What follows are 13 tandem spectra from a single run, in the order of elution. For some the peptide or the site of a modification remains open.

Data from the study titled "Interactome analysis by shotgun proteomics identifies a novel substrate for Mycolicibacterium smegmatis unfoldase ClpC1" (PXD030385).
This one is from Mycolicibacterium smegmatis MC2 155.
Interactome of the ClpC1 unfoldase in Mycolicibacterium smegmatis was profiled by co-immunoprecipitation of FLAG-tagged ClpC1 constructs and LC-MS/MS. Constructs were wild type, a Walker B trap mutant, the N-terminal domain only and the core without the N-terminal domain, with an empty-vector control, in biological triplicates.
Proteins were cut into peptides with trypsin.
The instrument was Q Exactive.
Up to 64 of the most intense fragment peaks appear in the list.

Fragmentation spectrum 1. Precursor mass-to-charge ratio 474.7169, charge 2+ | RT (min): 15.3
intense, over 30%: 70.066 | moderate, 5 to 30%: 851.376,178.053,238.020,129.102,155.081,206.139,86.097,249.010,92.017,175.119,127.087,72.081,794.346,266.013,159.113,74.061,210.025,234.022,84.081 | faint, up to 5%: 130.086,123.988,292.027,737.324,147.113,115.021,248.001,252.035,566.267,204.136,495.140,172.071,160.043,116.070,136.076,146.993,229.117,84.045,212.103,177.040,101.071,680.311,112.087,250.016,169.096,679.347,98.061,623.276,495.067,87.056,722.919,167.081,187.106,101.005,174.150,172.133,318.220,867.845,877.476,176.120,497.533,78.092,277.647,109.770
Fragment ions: 175.119: y1 +R | 566.267: y5 | 680.311: y7 +GG | 737.324: y8 +G | 794.346: y9 +G | 851.376: y10 +G | 155.081: b2 +PG | 212.103: b3 +G | 127.087: a2 | 172.071: internal GN | 70.066: immonium P | 87.056: immonium N | 112.087: immonium R-17 | 136.076: immonium Y
Putative IDs:
1) PGGGGGGGNYR (almost certain, 99%)
Chemical formula: C38H57N15O14 | Calculated monoisotopic mass: 947.4209 Da | Backbone bonds with an ion: 6 of 10 | Source protein: Translation initiation factor IF-2 (infB, I7FJV9) | Position in protein: 255-265

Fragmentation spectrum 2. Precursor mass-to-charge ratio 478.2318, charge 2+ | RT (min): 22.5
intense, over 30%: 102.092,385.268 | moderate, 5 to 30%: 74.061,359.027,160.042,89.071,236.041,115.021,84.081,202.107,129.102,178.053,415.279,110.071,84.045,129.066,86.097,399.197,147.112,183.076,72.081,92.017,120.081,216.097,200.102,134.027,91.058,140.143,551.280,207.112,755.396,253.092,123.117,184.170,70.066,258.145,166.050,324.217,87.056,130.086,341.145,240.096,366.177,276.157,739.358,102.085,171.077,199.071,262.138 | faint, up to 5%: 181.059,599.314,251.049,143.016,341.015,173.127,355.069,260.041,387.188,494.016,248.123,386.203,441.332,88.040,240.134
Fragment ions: 147.112: y1 +K | 276.157: y2 +E | 551.280: y4 +FQ | 739.358: y6 +ST | 216.097: b2 +TN | 129.102: y1-18 | 130.086: y1-17 | 258.145: y2-18 | 386.203: y3-18 | 387.188: y3-17 | 199.071: b2-17 | 74.061: a1 | 84.045: immonium E-18 | 84.081: immonium K-17 | 87.056: immonium N | 120.081: immonium F
Putative IDs:
1) TNSTFQEK via the M+1 peak (more likely than not, 65%)

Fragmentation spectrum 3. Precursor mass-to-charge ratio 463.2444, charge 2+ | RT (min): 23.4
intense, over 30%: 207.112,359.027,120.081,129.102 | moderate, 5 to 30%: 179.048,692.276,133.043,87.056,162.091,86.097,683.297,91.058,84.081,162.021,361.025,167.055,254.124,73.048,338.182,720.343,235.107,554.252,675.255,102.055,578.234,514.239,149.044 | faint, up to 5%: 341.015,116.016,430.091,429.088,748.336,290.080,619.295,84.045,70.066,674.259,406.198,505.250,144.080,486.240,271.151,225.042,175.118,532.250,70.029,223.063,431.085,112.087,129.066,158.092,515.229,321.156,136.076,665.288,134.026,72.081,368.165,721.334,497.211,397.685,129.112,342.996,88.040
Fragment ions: 175.118: y1 +R | 338.182: y2 +Y | 554.252: y4 +SE | 683.297: y5 +E | 406.198: y6^2 +K | 158.092: y1-17 | 321.156: y2-17 | 665.288: y5-18 | 397.685: y6-17^2 | 84.045: immonium E-18 | 84.081: immonium K-17 | 86.097: immonium L/I | 102.055: immonium E | 112.087: immonium R-17 | 129.112: immonium R | 136.076: immonium Y
Putative IDs:
1) IKESEYR via the M+1 peak (more likely than not, 80%)

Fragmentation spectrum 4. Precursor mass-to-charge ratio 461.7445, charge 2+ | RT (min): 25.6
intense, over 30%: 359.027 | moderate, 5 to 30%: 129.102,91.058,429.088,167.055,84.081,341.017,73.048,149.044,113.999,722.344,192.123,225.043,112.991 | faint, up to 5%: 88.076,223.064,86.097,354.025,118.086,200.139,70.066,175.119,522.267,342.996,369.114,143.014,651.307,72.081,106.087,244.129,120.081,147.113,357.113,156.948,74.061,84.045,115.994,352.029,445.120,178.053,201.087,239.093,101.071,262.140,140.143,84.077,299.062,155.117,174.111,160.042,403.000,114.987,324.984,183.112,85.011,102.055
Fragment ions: 175.119: y1 +R | 522.267: y4 +FAE | 651.307: y5 +E | 722.344: y6 +A | 200.139: b2 +AK | 183.112: b2-17 | 84.045: immonium E-18 | 84.081: immonium K-17 | 102.055: immonium E | 120.081: immonium F
Putative IDs:
1) AKAEFAER via the M+1 peak (more likely than not, 65%)

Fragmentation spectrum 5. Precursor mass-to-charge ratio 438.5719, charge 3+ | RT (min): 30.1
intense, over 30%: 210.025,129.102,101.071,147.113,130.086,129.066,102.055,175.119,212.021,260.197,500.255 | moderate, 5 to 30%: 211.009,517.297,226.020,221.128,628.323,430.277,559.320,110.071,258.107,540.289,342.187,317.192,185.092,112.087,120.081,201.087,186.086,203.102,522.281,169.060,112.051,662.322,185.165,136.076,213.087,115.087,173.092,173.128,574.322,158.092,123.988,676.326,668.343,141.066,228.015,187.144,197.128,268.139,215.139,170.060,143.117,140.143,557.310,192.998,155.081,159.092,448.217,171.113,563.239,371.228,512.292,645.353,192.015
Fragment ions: 147.113: y1 +K | 260.197: y2 +I | 517.297: y5 +GAE | 645.353: y6 +Q | 186.086: b2 +GQ | 342.187: b3 +R | 540.289: b5 +PT | 668.343: b6 +Q | 129.102: y1-18 | 130.086: y1-17 | 371.228: y3-18 | 628.323: y6-17 | 169.060: b2-17 | 522.281: b5-18 | 158.092: a2 | 512.292: a5 | 258.107: internal GAE | 101.071: immonium Q | 102.055: immonium E | 112.087: immonium R-17
Putative IDs:
1) GQRPTQQGAEIK via the M+1 peak (almost certain, 99%)
Chemical formula: C54H93N19O19 | Calculated monoisotopic mass: 1311.6895 Da | Backbone bonds with an ion: 7 of 11 | Source protein: Beta-Ig-H3/fasciclin (MSMEI_5061, I7FJJ8) | Position in protein: 153-164

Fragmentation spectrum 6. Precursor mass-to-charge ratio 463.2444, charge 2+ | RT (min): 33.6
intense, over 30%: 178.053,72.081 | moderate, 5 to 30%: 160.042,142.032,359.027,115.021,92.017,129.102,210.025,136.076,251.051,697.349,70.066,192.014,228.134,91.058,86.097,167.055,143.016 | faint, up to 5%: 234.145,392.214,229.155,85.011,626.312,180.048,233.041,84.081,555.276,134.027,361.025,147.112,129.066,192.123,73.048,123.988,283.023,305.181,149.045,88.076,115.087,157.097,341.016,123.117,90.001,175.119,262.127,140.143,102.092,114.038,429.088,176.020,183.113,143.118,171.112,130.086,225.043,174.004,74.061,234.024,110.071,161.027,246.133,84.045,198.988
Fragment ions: 147.112: y1 +K | 234.145: y2 +S | 305.181: y3 +A | 392.214: y4 +S | 555.276: y5 +Y | 626.312: y6 +A | 697.349: y7 +A | 129.066: b2 +AG | 228.134: b3 +V | 129.102: y1-18 | 130.086: y1-17 | 72.081: immonium V | 84.081: immonium K-17 | 136.076: immonium Y
Putative IDs:
1) AGVAAYSASK via the M+1 peak (almost certain, 99%)
Chemical formula: C40H65N11O14 | Calculated monoisotopic mass: 923.4712 Da | Backbone bonds with an ion: 8 of 9

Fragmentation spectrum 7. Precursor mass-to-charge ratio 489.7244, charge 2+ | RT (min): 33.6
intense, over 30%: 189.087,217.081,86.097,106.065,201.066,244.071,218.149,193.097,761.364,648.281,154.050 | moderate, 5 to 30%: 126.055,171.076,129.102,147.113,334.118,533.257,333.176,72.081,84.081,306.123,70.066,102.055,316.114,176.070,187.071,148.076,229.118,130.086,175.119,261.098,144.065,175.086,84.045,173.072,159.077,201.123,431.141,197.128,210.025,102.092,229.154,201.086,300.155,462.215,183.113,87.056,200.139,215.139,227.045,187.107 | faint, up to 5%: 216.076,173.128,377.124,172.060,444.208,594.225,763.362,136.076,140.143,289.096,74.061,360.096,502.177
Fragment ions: 147.113: y1 +K | 218.149: y2 +A | 333.176: y3 +D | 462.215: y4 +E | 533.257: y5 +A | 648.281: y6 +D | 761.364: y7 +L | 217.081: b2 +SE | 129.102: y1-18 | 130.086: y1-17 | 200.139: y2-18 | 201.123: y2-17 | 444.208: y4-18 | 189.087: a2 | 159.077: internal DA-28 | 187.071: internal DA | 201.086: internal AE | 229.118: internal LD | 300.155: internal LDA | 316.114: internal DAE | 431.141: internal DAED | 84.045: immonium E-18 | 84.081: immonium K-17 | 86.097: immonium L/I | 102.055: immonium E
Putative IDs:
1) SELDAEDAK via the M+1 peak (almost certain, 99%)
Chemical formula: C39H64N10O19 | Calculated monoisotopic mass: 976.4349 Da | Backbone bonds with an ion: 7 of 8 | Source protein: Cytidine deaminase (MSMEG_4494, A0R0S8) | Position in protein: 2-10

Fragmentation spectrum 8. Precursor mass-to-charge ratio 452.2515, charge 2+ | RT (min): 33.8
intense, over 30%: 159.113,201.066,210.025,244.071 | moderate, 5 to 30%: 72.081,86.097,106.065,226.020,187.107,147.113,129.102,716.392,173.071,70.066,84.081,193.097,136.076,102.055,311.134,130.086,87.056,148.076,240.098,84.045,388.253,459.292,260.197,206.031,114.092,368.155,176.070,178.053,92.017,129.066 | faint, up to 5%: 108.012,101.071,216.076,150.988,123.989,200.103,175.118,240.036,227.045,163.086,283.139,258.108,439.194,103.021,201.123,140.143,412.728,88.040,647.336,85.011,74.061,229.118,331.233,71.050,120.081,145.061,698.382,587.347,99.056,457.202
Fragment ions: 147.113: y1 +K | 260.197: y2 +L | 331.233: y3 +A | 388.253: y4 +G | 459.292: y5 +A | 587.347: y6 +Q | 716.392: y7 +E | 187.107: b2 +SV | 129.102: y1-18 | 130.086: y1-17 | 698.382: y7-18 | 159.113: a2 | 200.103: internal AGA | 72.081: immonium V | 84.045: immonium E-18 | 84.081: immonium K-17 | 86.097: immonium L/I | 101.071: immonium Q | 102.055: immonium E
Putative IDs:
1) SVEQAGALK via the M+1 peak (almost certain, 99%)
Chemical formula: C38H67N11O14 | Calculated monoisotopic mass: 901.4869 Da | Backbone bonds with an ion: 7 of 8 | Source protein: Adenylate kinase (adk, A0QSH8) | Position in protein: 89-97

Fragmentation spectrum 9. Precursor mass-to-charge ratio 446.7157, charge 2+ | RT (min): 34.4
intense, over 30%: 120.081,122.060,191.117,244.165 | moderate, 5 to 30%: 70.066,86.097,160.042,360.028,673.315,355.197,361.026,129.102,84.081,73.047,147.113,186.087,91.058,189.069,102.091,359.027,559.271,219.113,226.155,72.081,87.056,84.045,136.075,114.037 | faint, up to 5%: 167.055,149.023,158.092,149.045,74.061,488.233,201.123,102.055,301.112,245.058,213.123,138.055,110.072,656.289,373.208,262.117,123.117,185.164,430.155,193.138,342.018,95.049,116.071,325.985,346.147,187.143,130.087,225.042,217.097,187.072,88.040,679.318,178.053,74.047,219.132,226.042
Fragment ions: 147.113: y1 +K | 244.165: y2 +P | 373.208: y3 +E | 488.233: y4 +D | 559.271: y5 +A | 673.315: y6 +N | 219.113: b2 +AF | 129.102: y1-18 | 130.087: y1-17 | 226.155: y2-18 | 355.197: y3-18 | 656.289: y6-17 | 191.117: a2 | 158.092: internal NA-28 | 186.087: internal NA | 187.072: internal AD | 262.117: internal FN | 301.112: internal NAD | 430.155: internal NADE | 70.066: immonium P | 84.045: immonium E-18 | 84.081: immonium K-17 | 87.056: immonium N | 88.040: immonium D | 102.055: immonium E | 120.081: immonium F
Putative IDs:
1) AFNADEPK via the M+1 peak (almost certain, 99%)
Chemical formula: C39H58N10O14 | Calculated monoisotopic mass: 890.4134 Da | Backbone bonds with an ion: 6 of 7

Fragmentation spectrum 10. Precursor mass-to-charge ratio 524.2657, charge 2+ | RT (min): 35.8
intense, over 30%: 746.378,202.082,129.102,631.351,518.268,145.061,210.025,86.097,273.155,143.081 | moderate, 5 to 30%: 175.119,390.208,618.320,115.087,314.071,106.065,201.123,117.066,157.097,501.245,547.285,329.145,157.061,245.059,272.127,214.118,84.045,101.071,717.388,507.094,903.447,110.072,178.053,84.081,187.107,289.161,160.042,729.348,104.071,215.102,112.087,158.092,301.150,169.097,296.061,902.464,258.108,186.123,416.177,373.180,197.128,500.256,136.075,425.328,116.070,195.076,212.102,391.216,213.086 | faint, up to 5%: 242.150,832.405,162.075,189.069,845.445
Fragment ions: 175.119: y1 +R | 289.161: y2 +N | 390.208: y3 +T | 518.268: y4 +Q | 631.351: y5 +I | 746.378: y6 +D | 845.445: y7 +V | 902.464: y8 +G | 145.061: b2 +SG | 202.082: b3 +G | 301.150: b4 +V | 416.177: b5 +D | 158.092: y1-17 | 373.180: y3-17 | 500.256: y4-18 | 501.245: y4-17 | 729.348: y6-17 | 117.066: a2 | 273.155: a4 | 129.102: internal GV-28 | 157.097: internal GV | 187.107: internal VD-28 | 214.118: internal GGV | 215.102: internal VD | 242.150: internal IQ | 329.145: internal GGVD | 84.045: immonium Q-17 | 86.097: immonium L/I | 101.071: immonium Q | 112.087: immonium R-17
Putative IDs:
1) SGGVDIQTNR via the M+1 peak (almost certain, 99%)
Chemical formula: C41H71N15O17 | Calculated monoisotopic mass: 1045.5152 Da | Backbone bonds with an ion: 8 of 9 | Source protein: histidine kinase (MSMEG_1515, A0QSK9) | Position in protein: 65-74

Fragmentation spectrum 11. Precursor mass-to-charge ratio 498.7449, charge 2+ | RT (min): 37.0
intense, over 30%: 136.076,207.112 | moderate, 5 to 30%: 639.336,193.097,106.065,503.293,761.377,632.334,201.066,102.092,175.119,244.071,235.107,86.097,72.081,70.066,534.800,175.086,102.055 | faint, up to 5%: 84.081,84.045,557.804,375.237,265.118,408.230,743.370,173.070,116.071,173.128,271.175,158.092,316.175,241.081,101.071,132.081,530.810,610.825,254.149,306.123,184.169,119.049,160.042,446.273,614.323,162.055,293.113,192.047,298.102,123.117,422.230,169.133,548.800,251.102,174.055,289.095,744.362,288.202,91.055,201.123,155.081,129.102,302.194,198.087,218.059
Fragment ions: 175.119: y1 +R | 288.202: y2 +I | 375.237: y3 +S | 446.273: y4 +A | 503.293: y5 +G | 632.334: y6 +E | 761.377: y7 +E | 235.107: b2 +AY | 158.092: y1-17 | 271.175: y2-17 | 614.323: y6-18 | 743.370: y7-18 | 207.112: a2 | 173.128: internal SI-28 | 201.123: internal SI | 265.118: internal YE-28 | 293.113: internal YE | 84.045: immonium E-18 | 86.097: immonium L/I | 102.055: immonium E | 136.076: immonium Y
Putative IDs:
1) AYEEGASIR via the M+1 peak (almost certain, 99%)
Chemical formula: C42H66N12O16 | Calculated monoisotopic mass: 994.4720 Da | Backbone bonds with an ion: 7 of 8 | Source protein: Conserved domain protein (MSMEG_3141, A0QX18) | Position in protein: 19-27

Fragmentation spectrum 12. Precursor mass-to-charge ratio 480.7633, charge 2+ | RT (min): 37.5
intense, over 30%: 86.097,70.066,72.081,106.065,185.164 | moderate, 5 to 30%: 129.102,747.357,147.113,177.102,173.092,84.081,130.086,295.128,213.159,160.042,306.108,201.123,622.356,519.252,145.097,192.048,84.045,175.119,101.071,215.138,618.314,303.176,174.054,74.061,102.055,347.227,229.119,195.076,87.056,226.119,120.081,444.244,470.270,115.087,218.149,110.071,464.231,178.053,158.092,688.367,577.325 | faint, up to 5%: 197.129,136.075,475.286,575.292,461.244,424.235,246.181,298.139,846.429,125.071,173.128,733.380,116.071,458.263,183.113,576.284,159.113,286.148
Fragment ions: 175.119: y1 +R | 303.176: y3 +AG | 519.252: y5 +SE | 618.314: y6 +V | 747.357: y7 +E | 846.429: y8 +V | 213.159: b2 +IV | 158.092: y1-17 | 286.148: y3-17 | 185.164: a2 | 72.081: immonium V | 84.045: immonium E-18 | 86.097: immonium L/I | 102.055: immonium E
Putative IDs:
1) IVEVSEAGR via the M+1 peak (highly likely, 90%)
Chemical formula: C40H70N12O15 | Calculated monoisotopic mass: 958.5084 Da | Backbone bonds with an ion: 6 of 8

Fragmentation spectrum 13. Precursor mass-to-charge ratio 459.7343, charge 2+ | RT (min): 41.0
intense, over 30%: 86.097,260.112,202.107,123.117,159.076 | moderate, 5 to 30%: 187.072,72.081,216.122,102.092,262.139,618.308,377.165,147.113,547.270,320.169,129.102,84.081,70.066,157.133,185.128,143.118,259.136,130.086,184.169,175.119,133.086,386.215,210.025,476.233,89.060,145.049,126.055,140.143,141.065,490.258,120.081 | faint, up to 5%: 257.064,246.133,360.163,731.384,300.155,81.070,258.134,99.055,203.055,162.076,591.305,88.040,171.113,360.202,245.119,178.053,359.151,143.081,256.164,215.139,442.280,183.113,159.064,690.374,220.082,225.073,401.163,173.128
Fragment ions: 147.113: y1 +K | 262.139: y2 +D | 377.165: y3 +D | 476.233: y4 +V | 547.270: y5 +A | 618.308: y6 +A | 731.384: y7 +L | 187.072: b2 +DA | 300.155: b3 +L | 129.102: y1-18 | 130.086: y1-17 | 359.151: y3-18 | 88.040: a1 | 159.076: a2 | 143.081: internal AA | 143.118: internal AV-28 | 157.133: internal AL-28 | 171.113: internal AV | 185.128: internal AL | 256.164: internal ALA | 401.163: internal AVDD | 72.081: immonium V | 84.081: immonium K-17 | 86.097: immonium L/I
Putative IDs:
1) DALAAVDDK via the M+1 peak (almost certain, 99%)
Chemical formula: C38H64N10O16 | Calculated monoisotopic mass: 916.4502 Da | Backbone bonds with an ion: 7 of 8 | Source protein: Signal recognition particle protein (ffh, A0QV32) | Position in protein: 373-381